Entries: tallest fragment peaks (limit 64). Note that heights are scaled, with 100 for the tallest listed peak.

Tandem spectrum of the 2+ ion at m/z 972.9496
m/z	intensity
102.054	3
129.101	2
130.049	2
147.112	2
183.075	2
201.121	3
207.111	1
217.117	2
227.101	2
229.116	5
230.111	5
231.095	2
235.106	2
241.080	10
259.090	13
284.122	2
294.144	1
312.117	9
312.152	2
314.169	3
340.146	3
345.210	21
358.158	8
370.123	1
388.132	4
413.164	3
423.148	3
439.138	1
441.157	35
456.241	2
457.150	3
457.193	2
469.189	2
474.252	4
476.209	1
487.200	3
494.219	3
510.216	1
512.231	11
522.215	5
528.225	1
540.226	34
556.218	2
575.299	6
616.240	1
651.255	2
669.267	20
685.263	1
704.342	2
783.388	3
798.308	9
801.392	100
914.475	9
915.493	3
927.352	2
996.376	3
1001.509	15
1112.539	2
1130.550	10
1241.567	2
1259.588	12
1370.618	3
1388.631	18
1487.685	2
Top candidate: QAEEVEEESIPETEPTK (99%)
Modifications: none; Error: -0.1 ppm; Share of listed intensity explained: 84%; Cleavages seen: 11 of 16; From protein: Phage protein (GXM18_17895, A0ABX6JED9); Protein positions: 35-51
Assigned peaks: 102.054 is immonium E, 129.101 is y1-H2O, 147.112 is y1, 183.075 is b2-NH3, 201.121 is int SI, 227.101 is int PE, 229.116 is int EV, 231.095 is int ET, 241.080 is int EE-H2O, 259.090 is int EE, 312.117 is b3-NH3, 340.146 is int EEV-H2O, 345.210 is y3, 358.158 is int EEV, 370.123 is int EEE-H2O, 388.132 is int EEE, 441.157 is b4-NH3, 456.241 is y4-H2O, 474.252 is y4, 487.200 is int EEVE, 540.226 is b5-NH3, 575.299 is y5, 669.267 is b6-NH3, 704.342 is y6, 783.388 is y7-H2O, 798.308 is b7-NH3, 801.392 is y7, 914.475 is y8, 927.352 is b8-NH3, 1001.509 is y9, 1112.539 is y10-H2O, 1130.550 is y10, 1259.588 is y11, 1370.618 is y12-H2O, 1388.631 is y12

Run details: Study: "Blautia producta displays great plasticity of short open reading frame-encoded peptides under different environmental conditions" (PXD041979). Species sampled: Blautia producta ATCC 27340 = DSM 2950. Sample details: strain: DSM 2950; genome: CP039126; material: cells; time: exponential phase; medium: YCFA; extract: low-molecular-weight fraction, basic depletion (ACN/TEAB). Proteins were cut into peptides with trypsin. The peptide ions were fragmented by HCD.